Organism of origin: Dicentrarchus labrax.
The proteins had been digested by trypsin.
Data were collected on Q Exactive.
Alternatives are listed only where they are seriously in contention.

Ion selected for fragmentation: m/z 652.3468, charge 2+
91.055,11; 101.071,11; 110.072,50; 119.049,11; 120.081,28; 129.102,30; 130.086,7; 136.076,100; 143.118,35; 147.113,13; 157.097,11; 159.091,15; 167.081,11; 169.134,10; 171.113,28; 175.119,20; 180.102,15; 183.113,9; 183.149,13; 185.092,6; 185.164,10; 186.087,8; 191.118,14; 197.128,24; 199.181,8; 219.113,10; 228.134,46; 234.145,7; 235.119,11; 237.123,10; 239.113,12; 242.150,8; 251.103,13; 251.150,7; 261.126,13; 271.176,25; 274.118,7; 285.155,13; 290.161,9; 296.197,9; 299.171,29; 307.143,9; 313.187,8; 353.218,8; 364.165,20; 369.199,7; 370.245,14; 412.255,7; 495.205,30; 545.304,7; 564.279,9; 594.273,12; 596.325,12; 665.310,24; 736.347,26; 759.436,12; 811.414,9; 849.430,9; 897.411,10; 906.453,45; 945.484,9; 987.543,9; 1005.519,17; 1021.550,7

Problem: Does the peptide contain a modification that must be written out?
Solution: Yes. The peptide carries the following: carbamidomethylation on C13.

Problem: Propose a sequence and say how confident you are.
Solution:
1) GLGAVGLAAVMGC[+57.0215]K | high

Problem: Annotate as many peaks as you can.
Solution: y1-18 129.102 | y1-17 130.086 | a2 143.118 | y1 147.113 | b2 171.113 | b3 228.134 | int. LGA 242.150 | a4 271.176 | int. GAVG 285.155 | b4 299.171 | y2 307.143 | int. GLAA 313.187 | y3 364.165 | y4 495.205 | y5 594.273 | y6 665.310 | y7 736.347 | y8 849.430 | y9 906.453 | y10 1005.519

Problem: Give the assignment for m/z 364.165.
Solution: The peak at m/z 364.165 is y3: the last 3 residues (GCK), charge 1+.

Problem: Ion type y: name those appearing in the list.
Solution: y1, y2, y3, y4, y5, y6, y7, y8, y9 and y10.

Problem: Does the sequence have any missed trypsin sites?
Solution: There are none.